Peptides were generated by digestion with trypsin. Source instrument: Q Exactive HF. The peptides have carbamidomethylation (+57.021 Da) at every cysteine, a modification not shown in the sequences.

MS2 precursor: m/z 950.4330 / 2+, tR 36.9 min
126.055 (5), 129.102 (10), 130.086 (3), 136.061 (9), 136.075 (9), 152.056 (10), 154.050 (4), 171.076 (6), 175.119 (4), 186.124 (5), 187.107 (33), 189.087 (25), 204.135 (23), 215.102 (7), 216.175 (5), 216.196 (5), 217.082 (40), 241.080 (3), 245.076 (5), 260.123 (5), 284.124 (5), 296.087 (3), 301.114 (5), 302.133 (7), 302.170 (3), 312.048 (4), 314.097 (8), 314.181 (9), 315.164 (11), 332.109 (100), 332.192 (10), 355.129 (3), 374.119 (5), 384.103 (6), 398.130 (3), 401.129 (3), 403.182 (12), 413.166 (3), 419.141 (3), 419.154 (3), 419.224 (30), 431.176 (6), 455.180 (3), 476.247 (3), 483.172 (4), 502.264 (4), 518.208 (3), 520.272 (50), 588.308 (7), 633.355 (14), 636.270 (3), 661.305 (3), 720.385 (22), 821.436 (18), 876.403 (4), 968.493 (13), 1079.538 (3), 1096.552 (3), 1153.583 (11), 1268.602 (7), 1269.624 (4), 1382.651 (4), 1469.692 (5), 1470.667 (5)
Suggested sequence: SEDVSNN[Deamidated]GQFTSITSQGK [98%]
Formula: C77H122N22O34; Bonds covered: 15 of 17; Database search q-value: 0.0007; Protein match: Glucose/sorbosone dehydrogenase domain-containing protein (PROFUN_12337, A0A2P6N9E8); Order not shown by the fragments: S1-E2, G17-K18
Annotation:
y1-H2O	129.102
y1-NH3	130.086
y2-H2O	186.124
y2-NH3	187.107
a2	189.087
y2	204.135
int DV	215.102
b2	217.082
int ED	245.076
int DVS-H2O	284.124
int N[Deamidated]GQ	301.114
int DVS	302.133
int TSI	302.170
b3-H2O	314.097
y3-H2O	314.181
y3-NH3	315.164
b3	332.109
y3	332.192
a4	403.182
b4-H2O	413.166
y4	419.224
b4	431.176
y9-NH3^2	476.247
y5-H2O	502.264
b5	518.208
y5	520.272
y6	633.355
y7	720.385
y8	821.436
y9	968.493
y10-NH3	1079.538
y10	1096.552
y11	1153.583
y12	1268.602
y13	1382.651
y14	1469.692